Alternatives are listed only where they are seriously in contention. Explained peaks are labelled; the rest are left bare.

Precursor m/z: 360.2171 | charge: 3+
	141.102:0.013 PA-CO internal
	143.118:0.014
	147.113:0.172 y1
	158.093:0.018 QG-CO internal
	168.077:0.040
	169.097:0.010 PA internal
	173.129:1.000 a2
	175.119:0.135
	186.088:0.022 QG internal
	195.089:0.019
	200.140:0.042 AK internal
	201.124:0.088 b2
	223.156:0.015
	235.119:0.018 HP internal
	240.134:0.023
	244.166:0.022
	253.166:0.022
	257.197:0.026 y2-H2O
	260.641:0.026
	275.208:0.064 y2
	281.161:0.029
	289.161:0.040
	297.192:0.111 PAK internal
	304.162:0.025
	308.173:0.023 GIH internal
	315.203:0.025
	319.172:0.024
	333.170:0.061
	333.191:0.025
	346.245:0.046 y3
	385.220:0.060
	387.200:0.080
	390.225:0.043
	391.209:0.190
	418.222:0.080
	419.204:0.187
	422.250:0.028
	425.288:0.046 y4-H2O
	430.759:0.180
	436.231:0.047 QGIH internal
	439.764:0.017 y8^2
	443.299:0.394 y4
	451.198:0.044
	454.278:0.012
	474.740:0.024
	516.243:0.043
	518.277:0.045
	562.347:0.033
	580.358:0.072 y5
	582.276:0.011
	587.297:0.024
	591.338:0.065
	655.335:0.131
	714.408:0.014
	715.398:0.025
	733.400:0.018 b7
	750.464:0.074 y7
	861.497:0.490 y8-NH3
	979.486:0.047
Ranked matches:
  SIQGIHPAKK | 99%
PTMs: none; Elemental formula: C48H83N15O13; Matched intensity: 60%; Cleavages seen: 7 of 9; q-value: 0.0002; Protein: RNA-binding protein 33 (Rbm33, Q9CXK9); Neutral mass: 1077.629 Da; Order not fixed by the main ion series: S1-I2, G4-I5

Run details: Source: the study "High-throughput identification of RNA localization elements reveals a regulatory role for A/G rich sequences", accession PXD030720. The sample was taken from Mus musculus. The proteins were cleaved with trypsin. Instrument used: Q Exactive HF. Processing: isotope clusters collapsed and converted to charge 1; other peaks left as measured.